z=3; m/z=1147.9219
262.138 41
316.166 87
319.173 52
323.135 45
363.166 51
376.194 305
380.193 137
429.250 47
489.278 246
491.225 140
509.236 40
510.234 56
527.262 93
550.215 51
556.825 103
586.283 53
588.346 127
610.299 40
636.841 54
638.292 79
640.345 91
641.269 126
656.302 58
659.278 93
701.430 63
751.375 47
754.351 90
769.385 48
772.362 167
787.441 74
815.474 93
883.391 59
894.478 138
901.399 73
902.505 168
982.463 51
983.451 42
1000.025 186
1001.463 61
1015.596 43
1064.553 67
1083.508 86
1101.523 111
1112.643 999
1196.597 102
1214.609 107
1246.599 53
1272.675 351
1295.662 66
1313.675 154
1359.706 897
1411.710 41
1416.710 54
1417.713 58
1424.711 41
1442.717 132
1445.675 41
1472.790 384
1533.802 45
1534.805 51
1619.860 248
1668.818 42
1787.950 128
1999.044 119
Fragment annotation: 319.17 y3 +GSR | 376.19 y4 +G | 489.28 y5 +L | 588.35 y6 +V | 701.43 y7 +L | 815.47 y8 +N | 902.51 y9 +S | 1015.60 y10 +L | 1112.64 y11 +P | 556.83 y11^2 | 1272.68 y12 +C[+57.0215] | 636.84 y12^2 | 1359.71 y13 +S | 1472.79 y14 +I | 1619.86 y15 +F | 1787.95 y17 +PA | 894.48 y17^2 | 1999.04 y19 +PN | 1000.03 y19^2 | 1064.55 y20^2 +E | 659.28 b6 | 772.36 b7 +I | 901.40 b8 +E | 1101.52 b10 +VT | 1214.61 b11 +L | 1313.68 b12 +V | 1442.72 b13 +E | 641.27 b6-18 | 754.35 b7-18 | 883.39 b8-18 | 982.46 b9-18 | 983.45 b9-17 | 1083.51 b10-18 | 1196.60 b11-18 | 1295.66 b12-18 | 1424.71 b13-18 | 316.17 int. PAF | 380.19 int. PNPA | 429.25 int. PAFI | 527.26 int. PNPAF | 640.35 int. PNPAFI
Peptide candidates:
#1 EWSGQAIEVTLVEPNPAFISC[+57.0215]PLSNLVLGGSR picked at isotope +1 (fairly confident)
Mods: carbamidomethylation on C21
Formula: C153H242N40O48S
Calculated mass: 3439.7446 Da
Precursor neutral mass: 3440.744 Da (M+1 peak)
Residues the ladder does not order: E1-A6, V9-T10, P14-N15, P16-A17, G30-R32

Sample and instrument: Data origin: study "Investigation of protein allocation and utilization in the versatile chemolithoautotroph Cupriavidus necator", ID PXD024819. Source organism: Cupriavidus necator H16. Sample details: strain: H16 (DSM 428); genome: GCA_000009285.2; material: whole cells; setting: chemostat steady state; medium: minimal medium, ammonium limitation (fructose carbon source); dilution rate: 0.25 per hour. Proteins were digested with trypsin. The peptide ions were fragmented by HCD; the mass spectrometer was Q Exactive HF.